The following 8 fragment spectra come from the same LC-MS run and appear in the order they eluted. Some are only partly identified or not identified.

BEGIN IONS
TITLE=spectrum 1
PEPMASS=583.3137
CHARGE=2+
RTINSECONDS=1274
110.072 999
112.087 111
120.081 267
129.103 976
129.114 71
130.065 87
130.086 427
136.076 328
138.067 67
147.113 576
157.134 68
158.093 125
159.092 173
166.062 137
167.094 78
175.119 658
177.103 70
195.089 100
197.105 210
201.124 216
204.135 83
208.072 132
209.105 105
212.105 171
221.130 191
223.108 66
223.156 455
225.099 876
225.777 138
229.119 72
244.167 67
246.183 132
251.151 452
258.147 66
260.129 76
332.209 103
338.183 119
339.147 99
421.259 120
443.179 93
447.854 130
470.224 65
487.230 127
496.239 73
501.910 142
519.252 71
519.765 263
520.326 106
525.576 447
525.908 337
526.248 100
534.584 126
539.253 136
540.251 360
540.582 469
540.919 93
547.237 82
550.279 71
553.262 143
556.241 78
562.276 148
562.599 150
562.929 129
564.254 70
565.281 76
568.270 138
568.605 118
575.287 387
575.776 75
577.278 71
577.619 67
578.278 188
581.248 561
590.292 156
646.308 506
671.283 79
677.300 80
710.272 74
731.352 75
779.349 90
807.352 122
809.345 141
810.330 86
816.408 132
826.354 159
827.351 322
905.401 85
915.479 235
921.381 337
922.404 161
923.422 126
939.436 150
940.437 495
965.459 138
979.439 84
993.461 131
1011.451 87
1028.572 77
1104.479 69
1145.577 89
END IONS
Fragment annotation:
  147.113 y1
  204.135 y2
  646.308 y6
  816.408 y8
  915.479 y9
  1028.572 y10
  251.151 b2
  421.259 b4
  520.326 b5
  129.103 y1-H2O
  130.086 y1-NH3
  332.209 b3-H2O
  223.156 a2
  443.179 internal PTDE
  110.072 imm. H
Leading candidate: HLVAVPTDEGK
Posterior probability: 99%
Alternatives: nothing close
PTMs: none
Formula: C51H84N14O17
Calculated monoisotopic mass: 1164.6139 Da
Bonds covered: 7 of 10
Neutral mass: 1164.613 Da

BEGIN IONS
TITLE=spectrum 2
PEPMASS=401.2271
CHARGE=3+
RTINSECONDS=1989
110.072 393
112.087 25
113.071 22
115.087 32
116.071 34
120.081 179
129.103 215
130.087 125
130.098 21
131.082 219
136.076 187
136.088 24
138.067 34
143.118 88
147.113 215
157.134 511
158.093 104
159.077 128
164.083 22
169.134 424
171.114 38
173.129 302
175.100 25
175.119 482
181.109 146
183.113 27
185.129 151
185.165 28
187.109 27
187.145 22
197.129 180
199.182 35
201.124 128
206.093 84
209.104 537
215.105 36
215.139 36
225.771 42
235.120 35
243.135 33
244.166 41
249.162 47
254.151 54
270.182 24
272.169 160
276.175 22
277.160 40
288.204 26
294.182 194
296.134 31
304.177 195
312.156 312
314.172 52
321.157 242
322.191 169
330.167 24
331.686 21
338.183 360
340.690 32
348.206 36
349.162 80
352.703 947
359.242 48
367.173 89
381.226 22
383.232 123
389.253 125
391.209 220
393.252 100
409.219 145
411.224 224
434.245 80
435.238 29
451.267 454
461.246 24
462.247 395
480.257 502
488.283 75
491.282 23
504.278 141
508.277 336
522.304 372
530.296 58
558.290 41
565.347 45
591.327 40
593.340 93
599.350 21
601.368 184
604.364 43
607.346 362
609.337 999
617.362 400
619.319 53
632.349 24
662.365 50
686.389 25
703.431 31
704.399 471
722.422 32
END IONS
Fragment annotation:
  175.119 y1
  338.183 y2
  451.267 y3
  522.304 y4
  609.337 y5
  722.422 y6
  209.104 b2
  322.191 b3
  409.219 b4
  480.257 b5
  593.340 b6
  340.690 b7²⁺
  158.093 y1-NH3
  321.157 y2-NH3
  434.245 y3-NH3
  591.327 y5-H2O
  488.283 y9-H2O²⁺
  304.177 b3-H2O
  391.209 b4-H2O
  462.247 b5-H2O
  662.365 b7-H2O
  331.686 b7-H2O²⁺
  181.109 a2
  381.226 a4
  565.347 a6
  131.082 internal SA-CO
  157.134 internal AL-CO
  159.077 internal SA
  173.129 internal LS-CO
  183.113 internal LS-H2O
  185.129 internal AL
  201.124 internal LS
  110.072 imm. H
  112.087 imm. R-NH3
  136.076 imm. Y
Leading candidate: HALSAISAIYR
Posterior probability: 99%
Alternatives: nothing close
PTMs: none
Formula: C54H88N16O15
Calculated monoisotopic mass: 1200.6615 Da
Bonds covered: 9 of 10
Neutral mass: 1200.659 Da

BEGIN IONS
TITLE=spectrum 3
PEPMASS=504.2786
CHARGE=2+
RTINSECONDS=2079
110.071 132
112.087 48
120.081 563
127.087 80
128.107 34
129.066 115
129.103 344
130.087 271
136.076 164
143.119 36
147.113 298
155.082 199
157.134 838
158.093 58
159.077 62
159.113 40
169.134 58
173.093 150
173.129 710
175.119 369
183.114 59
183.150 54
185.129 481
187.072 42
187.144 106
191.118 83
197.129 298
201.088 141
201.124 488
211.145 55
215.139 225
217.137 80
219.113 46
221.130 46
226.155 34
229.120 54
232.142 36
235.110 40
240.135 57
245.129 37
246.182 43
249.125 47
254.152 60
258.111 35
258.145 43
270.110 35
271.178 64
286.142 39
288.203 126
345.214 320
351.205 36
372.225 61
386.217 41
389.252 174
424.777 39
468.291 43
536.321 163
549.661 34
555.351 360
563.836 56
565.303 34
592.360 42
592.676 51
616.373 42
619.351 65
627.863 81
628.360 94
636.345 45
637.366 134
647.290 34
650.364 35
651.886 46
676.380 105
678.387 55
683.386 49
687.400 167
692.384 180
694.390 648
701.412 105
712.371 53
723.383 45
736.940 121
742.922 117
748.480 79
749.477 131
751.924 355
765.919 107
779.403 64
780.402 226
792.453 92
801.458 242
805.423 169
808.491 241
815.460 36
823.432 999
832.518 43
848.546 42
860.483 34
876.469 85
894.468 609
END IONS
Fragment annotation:
  175.119 y1
  288.203 y2
  389.252 y3
  536.321 y4
  637.366 y5
  694.390 y6
  823.432 y7
  894.468 y8
  185.129 b2
  158.093 y1-NH3
  271.178 y2-NH3
  372.225 y3-NH3
  676.380 y6-H2O
  805.423 y7-H2O
  157.134 a2
  258.111 internal AEG
  112.087 imm. R-NH3
  120.081 imm. F
Leading candidate: LAEGTFTLR
Posterior probability: 99%
Alternatives: nothing close
PTMs: none
Formula: C45H74N12O14
Calculated monoisotopic mass: 1006.5447 Da
Bonds covered: 8 of 8
Neutral mass: 1006.543 Da
Probably mixed in: TVGPVPLPTK (2+, m/z 504.81): y1 147.113, b2 201.124, b3 258.145, y3 345.214, y5 555.351, y8 808.491

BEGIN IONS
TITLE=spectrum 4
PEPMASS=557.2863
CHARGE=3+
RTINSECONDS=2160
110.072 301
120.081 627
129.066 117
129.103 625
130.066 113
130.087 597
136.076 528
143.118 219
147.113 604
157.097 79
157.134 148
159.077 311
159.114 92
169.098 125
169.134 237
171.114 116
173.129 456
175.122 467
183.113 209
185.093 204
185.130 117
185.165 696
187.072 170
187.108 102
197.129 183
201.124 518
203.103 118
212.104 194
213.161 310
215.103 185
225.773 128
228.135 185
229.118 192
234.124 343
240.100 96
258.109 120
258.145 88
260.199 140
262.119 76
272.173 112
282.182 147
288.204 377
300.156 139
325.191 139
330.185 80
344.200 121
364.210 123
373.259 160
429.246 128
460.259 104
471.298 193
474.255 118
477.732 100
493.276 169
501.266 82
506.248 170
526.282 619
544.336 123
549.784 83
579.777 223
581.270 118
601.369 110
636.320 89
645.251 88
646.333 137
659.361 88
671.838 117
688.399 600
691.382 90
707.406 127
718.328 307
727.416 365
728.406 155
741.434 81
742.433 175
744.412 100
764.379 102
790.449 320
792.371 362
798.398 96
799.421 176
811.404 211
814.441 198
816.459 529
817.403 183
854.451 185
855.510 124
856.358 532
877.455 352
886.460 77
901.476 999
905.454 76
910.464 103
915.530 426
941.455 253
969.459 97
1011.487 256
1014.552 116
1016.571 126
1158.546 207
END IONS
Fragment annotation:
  175.122 y1
  581.270 y4
  718.328 y5
  817.403 y6
  477.732 y7²⁺
  1011.487 y8
  506.248 y8²⁺
  1158.546 y9
  579.777 y9²⁺
  636.320 y10²⁺
  671.838 y11²⁺
  215.103 b2
  187.108 a2
  110.072 imm. H
  120.081 imm. F
  136.076 imm. Y
Leading candidate: VDLAIFGHVHNYER
Posterior probability: 65%
Alternatives: VDIAIFGHVHNYER (prob. 35%)
These differ only by I and L, which have the same mass.
Neutral mass: 1668.837 Da

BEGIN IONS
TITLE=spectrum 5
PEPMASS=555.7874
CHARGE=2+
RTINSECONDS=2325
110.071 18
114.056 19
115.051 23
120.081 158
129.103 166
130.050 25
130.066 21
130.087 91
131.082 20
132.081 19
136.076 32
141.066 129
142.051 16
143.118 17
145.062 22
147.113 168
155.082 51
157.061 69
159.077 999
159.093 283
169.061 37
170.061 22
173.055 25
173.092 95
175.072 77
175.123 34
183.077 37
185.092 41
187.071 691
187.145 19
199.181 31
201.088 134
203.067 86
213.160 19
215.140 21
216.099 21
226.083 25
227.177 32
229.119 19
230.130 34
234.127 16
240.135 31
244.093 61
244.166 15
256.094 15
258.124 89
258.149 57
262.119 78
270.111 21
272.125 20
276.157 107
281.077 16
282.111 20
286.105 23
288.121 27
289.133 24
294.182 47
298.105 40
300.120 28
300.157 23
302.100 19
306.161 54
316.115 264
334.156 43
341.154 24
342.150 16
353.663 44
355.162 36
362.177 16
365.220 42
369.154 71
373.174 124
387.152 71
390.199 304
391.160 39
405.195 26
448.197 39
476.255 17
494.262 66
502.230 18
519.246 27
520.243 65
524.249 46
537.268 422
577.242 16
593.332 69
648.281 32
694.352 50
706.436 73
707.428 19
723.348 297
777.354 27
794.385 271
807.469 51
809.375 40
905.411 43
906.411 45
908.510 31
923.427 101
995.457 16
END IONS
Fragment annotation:
  147.113 y1
  294.182 y2
  365.220 y3
  494.262 y4
  593.332 y5
  807.469 y7
  908.510 y8
  203.067 b2
  129.103 y1-H2O
  130.087 y1-NH3
  476.255 y4-H2O
  286.105 b3-H2O
  387.152 b4-H2O
  175.072 a2
  120.081 imm. F
Leading candidate: SDTTLVEAFK
Posterior probability: 90%
Alternatives: nothing close
PTMs: none
Formula: C49H79N11O18
Calculated monoisotopic mass: 1109.5605 Da
Bonds covered: 7 of 9
Neutral mass: 1109.560 Da

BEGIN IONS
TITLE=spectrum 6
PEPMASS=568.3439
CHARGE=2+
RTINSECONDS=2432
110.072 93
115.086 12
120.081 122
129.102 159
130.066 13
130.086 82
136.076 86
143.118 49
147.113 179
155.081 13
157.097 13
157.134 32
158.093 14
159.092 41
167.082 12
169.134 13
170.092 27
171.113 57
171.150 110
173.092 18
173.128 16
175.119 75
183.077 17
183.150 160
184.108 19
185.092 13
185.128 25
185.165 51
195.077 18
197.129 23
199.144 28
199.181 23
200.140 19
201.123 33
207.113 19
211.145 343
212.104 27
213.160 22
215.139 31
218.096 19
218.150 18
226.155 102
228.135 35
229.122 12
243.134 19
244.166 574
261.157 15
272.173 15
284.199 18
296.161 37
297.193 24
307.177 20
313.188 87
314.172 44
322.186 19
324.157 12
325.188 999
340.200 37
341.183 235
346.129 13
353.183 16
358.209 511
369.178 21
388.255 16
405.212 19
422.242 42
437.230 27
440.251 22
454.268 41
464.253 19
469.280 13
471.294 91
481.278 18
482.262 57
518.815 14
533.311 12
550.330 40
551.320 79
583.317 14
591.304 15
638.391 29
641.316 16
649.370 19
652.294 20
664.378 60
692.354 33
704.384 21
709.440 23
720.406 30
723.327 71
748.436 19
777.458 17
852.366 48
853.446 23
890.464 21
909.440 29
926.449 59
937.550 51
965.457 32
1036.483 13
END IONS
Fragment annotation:
  147.113 y1
  218.150 y2
  388.255 y4
  709.440 y7
  937.550 y9
  469.280 y9²⁺
  518.815 y10²⁺
  199.144 b2
  314.172 b3
  748.436 b7
  129.102 y1-H2O
  130.086 y1-NH3
  200.140 y2-H2O
  201.123 y2-NH3
  296.161 b3-H2O
  171.150 a2
  110.072 imm. H
Leading candidate: VVDLAHLVAAK
Posterior probability: 90%
Alternatives: nothing close
PTMs: none
Formula: C52H90N14O14
Calculated monoisotopic mass: 1134.6761 Da
Bonds covered: 7 of 10
Neutral mass: 1134.673 Da

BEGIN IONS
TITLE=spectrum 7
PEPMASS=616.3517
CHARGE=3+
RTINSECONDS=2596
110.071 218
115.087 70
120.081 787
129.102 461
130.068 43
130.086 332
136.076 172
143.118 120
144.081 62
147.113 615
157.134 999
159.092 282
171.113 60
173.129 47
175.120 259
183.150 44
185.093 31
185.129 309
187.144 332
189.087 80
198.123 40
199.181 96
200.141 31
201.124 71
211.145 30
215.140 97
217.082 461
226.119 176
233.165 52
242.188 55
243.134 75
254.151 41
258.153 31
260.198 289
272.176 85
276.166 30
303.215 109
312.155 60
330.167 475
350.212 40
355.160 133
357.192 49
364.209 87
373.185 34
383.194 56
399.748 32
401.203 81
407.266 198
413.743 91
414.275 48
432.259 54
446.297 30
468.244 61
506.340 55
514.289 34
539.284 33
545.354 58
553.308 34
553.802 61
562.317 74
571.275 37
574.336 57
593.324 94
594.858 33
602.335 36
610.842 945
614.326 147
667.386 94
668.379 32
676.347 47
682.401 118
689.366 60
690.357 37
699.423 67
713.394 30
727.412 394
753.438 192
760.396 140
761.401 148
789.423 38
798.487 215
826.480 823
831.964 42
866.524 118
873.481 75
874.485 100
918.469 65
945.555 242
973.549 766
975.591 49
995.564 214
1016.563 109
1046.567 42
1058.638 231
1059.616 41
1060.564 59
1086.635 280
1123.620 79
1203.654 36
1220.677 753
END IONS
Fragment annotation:
  175.120 y1
  303.215 y2
  432.259 y3
  682.401 y5
  753.438 y6
  866.524 y7
  995.564 y8
  1123.620 y9
  562.317 y9²⁺
  1220.677 y10
  610.842 y10²⁺
  667.386 y11²⁺
  831.964 y14²⁺
  185.129 b2
  401.203 b4
  514.289 b5
  553.308 y9-H2O²⁺
  553.802 y9-NH3²⁺
  1203.654 y10-NH3
  602.335 y10-NH3²⁺
  254.151 b3-H2O
  383.194 b4-H2O
  157.134 a2
  312.155 internal ISE-H2O
  330.167 internal ISE
  355.160 internal PQE
  468.244 internal IPQE
  539.284 internal PQEIA
  676.347 internal PQEIAH
  110.071 imm. H
Leading candidate: AISELIPQEIAHIEKR
Posterior probability: 99%
Alternatives: nothing close
PTMs: none
Formula: C82H139N23O25
Calculated monoisotopic mass: 1846.0312 Da
Bonds covered: 12 of 15
Neutral mass: 1846.033 Da
Probably mixed in: AVWLADTQGLR (2+, m/z 615.33): b2 171.113, b3 357.192, y5 574.336, y7 760.396, y8 873.481

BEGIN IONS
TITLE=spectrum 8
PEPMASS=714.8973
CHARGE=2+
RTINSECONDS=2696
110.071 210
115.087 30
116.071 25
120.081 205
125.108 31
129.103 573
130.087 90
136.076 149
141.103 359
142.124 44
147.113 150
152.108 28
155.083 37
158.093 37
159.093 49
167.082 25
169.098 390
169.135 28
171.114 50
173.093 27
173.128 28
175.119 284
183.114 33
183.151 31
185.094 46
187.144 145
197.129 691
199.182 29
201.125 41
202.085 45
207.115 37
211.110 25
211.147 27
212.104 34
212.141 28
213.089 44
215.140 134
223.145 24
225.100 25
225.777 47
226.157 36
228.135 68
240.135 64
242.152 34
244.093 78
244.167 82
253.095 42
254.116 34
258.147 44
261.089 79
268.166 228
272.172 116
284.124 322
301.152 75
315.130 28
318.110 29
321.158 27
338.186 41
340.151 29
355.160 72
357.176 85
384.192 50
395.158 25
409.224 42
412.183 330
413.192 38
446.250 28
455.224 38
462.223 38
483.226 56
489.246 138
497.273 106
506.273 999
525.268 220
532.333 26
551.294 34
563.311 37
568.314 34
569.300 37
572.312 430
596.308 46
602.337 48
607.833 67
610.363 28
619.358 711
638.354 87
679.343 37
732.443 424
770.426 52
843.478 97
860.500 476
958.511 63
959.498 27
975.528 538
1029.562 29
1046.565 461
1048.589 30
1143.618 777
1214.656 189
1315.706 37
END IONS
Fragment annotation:
  175.119 y1
  338.186 y2
  409.224 y3
  506.273 y4
  619.358 y5
  732.443 y6
  860.500 y7
  975.528 y8
  1046.565 y9
  1143.618 y10
  572.312 y10²⁺
  1214.656 y11
  607.833 y11²⁺
  1315.706 y12
  215.140 b2
  569.300 b6
  158.093 y1-NH3
  321.158 y2-NH3
  489.246 y4-NH3
  602.337 y5-NH3
  843.478 y7-NH3
  563.311 y10-H2O²⁺
  197.129 b2-H2O
  268.166 b3-H2O
  679.343 b7-H2O
  187.144 a2
  141.103 internal AP-CO
  155.083 internal TA-H2O
  169.098 internal AP
  173.093 internal TA
  183.151 internal LP-CO
  211.147 internal LP
  240.135 internal APA
  242.152 internal QI
  244.093 internal DQ
  284.124 internal PAD
  315.130 internal ADQ
  355.160 internal APAD
  357.176 internal DQI
  412.183 internal PADQ
  525.268 internal PADQI
  638.354 internal PADQIL
  136.076 imm. Y
Leading candidate: LTAPADQILPAYR
Posterior probability: 99%
Alternatives: nothing close
PTMs: none
Formula: C65H105N17O19
Calculated monoisotopic mass: 1427.7773 Da
Bonds covered: 12 of 12
Neutral mass: 1427.780 Da

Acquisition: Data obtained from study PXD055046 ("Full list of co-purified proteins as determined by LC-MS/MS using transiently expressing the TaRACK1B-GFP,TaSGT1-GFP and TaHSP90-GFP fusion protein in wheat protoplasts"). Sample: Triticum aestivum. Sample conditions: material: protoplasts; genotype: transient expression of TaSGT1-GFP; treatment: bait TaSGT1-GFP; time: 16 h after transfection; extract: immunoprecipitation eluate. The proteins were cleaved with trypsin. These are HCD spectra.